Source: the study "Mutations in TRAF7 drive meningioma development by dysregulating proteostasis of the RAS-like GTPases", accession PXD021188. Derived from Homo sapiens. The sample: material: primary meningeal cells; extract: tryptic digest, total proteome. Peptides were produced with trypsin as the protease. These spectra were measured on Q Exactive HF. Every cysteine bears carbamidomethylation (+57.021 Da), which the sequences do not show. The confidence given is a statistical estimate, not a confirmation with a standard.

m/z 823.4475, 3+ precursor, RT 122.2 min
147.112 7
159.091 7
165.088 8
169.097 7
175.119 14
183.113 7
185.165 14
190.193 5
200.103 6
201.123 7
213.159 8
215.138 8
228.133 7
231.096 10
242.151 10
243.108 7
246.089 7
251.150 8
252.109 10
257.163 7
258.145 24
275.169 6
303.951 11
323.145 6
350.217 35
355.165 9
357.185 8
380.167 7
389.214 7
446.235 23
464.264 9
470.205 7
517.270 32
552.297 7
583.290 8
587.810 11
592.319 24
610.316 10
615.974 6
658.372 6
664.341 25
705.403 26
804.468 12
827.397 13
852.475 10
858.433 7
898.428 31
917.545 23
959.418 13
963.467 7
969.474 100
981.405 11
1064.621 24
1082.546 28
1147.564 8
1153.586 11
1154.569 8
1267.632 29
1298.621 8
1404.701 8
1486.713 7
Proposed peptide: VLHNQLVLFHNAIAAYFAGNQK (confidence 0.99)
Modifications: none
Elemental formula: C115H174N32O29
Calculated monoisotopic mass: 2467.3124 Da
Error: +3.3 ppm
Explained intensity: 68%
Protein's organism: Homo sapiens
Residues the ladder does not order: V1-L2
What each peak is:
- y1, 147.11
- y2, 275.17
- y3, 389.21
- y4, 446.24
- y5, 517.27
- y6, 664.34
- y7, 827.40
- y8, 898.43
- y9, 969.47
- y10, 1082.55
- y11, 1153.59
- y12, 1267.63
- y13, 1404.70
- b2, 213.16
- b3, 350.22
- b4, 464.26
- b5, 592.32
- b6, 705.40
- b7, 804.47
- b8, 917.55
- b9, 1064.62
- b11^2, 658.37
- y2-NH3, 258.15
- a2, 185.17
- NQ internal, 243.11
- LH internal, 251.15
- HN internal, 252.11
- HNA internal, 323.15
- HNQ internal, 380.17